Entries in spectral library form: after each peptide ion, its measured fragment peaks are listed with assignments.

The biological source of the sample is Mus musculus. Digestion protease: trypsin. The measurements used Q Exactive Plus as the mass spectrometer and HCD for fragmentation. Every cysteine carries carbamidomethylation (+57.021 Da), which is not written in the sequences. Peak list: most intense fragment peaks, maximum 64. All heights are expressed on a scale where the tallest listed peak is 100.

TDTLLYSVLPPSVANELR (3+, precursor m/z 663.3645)
159.113,5% "internal-SV-CO"
166.086,50%
169.133,7%
171.077,4%
173.129,5%
175.119,16% "y1"
183.113,5%
183.149,6%
185.092,5% "internal-PS"
185.164,6%
187.108,4% "internal-SV"
187.144,4% "internal-TL-CO"
189.087,5% "a2"
197.129,6% "internal-TL-H2O"
201.123,6%
215.139,10% "internal-TL"
217.082,10% "b2"
227.175,5% "internal-LL"
230.084,7%
242.150,4%
247.111,6%
288.203,20% "y2"
300.118,12% "b3-H2O"
310.213,4% "internal-VLP"
318.128,10% "b3"
328.223,5% "internal-TLL"
332.161,7%
413.203,10% "b4-H2O"
431.213,9% "b4"
443.243,28% "y8^2"
468.203,6%
486.220,5%
491.769,97% "y9^2"
504.318,4%
526.292,8% "b5-H2O"
531.290,6% "y4"
540.315,4%
544.299,10% "b5"
556.848,4%
581.290,13%
599.300,11%
602.323,16% "y5"
613.316,6%
695.337,5%
701.394,12% "y6"
707.360,5% "b6"
712.385,11%
752.442,5%
753.454,10%
776.380,7% "b7-H2O"
788.426,26% "y7"
794.393,4% "b7"
868.453,4% "y8-NH3"
875.448,6% "b8-H2O"
885.478,78% "y8"
953.571,8%
954.567,10%
964.515,6% "y9-H2O"
965.513,8% "y9-NH3"
982.533,100% "y9"
1079.624,62%
1082.597,6%
1083.608,9%
1095.610,6% "y10"
Probability: 99%